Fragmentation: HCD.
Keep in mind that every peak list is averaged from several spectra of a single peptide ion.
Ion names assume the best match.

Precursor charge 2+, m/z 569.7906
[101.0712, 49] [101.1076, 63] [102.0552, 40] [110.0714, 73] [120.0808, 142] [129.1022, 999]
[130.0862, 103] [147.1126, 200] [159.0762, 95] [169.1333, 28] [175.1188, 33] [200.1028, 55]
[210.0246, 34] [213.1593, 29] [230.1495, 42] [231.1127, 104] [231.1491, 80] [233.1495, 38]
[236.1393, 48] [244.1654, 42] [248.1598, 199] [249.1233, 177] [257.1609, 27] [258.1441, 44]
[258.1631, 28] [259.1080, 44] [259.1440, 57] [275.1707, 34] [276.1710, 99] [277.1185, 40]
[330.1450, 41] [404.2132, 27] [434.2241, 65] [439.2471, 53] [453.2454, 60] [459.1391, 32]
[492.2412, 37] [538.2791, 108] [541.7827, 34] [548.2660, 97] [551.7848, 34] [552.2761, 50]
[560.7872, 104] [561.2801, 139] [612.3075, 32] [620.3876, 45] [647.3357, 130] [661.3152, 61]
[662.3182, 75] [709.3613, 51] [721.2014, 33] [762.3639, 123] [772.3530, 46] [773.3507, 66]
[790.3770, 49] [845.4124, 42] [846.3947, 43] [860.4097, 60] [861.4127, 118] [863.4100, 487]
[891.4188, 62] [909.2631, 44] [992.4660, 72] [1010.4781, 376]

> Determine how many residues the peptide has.
It has 10 residues.

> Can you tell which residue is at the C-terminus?
Lysine, i.e. K.

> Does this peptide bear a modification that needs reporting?
No modifications to list.

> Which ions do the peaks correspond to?
101.1076 a1
102.0552 imm E
120.0808 imm F
129.1022 y1-H2O
130.0862 y1-NH3
147.1126 y1
230.1495 y2-H2O
231.1127 FT-H2O internal
248.1598 y2
249.1233 FT internal
258.1631 b2-H2O
259.1440 b2-NH3
276.1710 b2
434.2241 y4
492.2412 b4
548.2660 y5
560.7872 parent-H2O 2+
561.2801 parent-NH3 2+
647.3357 y6
863.4100 y8
891.4188 b8
992.4660 b9
1010.4781 y9

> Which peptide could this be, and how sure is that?
1. KFTDVNGETK (99%)

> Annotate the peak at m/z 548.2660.
You are looking at y5 at m/z 548.2660, which corresponds to the last 5 residues (NGETK), charge 1+.

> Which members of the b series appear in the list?
b2, b4, b8 and b9.

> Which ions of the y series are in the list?
y1, y2, y4, y5, y6, y8 and y9.

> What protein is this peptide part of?
DNA-binding protein StpA (stpA, P0ACG1), residues 98 to 107.